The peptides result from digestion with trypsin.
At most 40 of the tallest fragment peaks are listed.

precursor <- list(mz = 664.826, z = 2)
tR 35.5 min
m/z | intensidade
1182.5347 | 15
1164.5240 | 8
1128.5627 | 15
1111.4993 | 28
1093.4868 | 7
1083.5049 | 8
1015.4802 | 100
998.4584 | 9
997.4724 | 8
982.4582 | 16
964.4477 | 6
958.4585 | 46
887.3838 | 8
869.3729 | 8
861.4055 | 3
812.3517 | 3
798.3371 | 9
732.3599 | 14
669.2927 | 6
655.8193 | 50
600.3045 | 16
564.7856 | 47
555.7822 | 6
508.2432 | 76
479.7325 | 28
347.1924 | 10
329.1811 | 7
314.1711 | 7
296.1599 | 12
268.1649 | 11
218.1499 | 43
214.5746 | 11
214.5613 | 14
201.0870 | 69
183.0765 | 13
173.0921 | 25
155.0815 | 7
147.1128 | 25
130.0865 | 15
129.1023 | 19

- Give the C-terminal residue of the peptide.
  It is lysine (K).

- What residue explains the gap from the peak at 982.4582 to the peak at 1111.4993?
  gap=129.0411; residue=glutamate (E); residue mass=129.0426

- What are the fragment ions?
  129.1023: y1-H2O
130.0865: y1-NH3
147.1128: y1
155.0815: GP internal
173.0921: a2
183.0765: b2-H2O
201.0870: b2
218.1499: y2
268.1649: IGP internal
296.1599: b3-H2O
314.1711: b3
329.1811: y3-H2O
347.1924: y3
479.7325: y8(2+)
508.2432: y9(2+)
555.7822: y10-H2O(2+)
564.7856: y10(2+)
600.3045: y11(2+)
655.8193: p-H2O(2+)
732.3599: y6
861.4055: y7
958.4585: y8
964.4477: b9-H2O
982.4582: b9
997.4724: y9-H2O
998.4584: y9-NH3
1015.4802: y9
1083.5049: a10
1093.4868: b10-H2O
1111.4993: b10
1128.5627: y10
1164.5240: b11-H2O
1182.5347: b11

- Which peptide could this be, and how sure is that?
  EAIGPENRDEAK
Estimated probability: 99%

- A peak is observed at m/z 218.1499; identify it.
  The ion at m/z 218.1499 is y2, corresponding to the last 2 residues (AK), charge 1+.

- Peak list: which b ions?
  b2, b3, b9, b10 and b11.

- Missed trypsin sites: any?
  The number of missed sites is 1: after R8.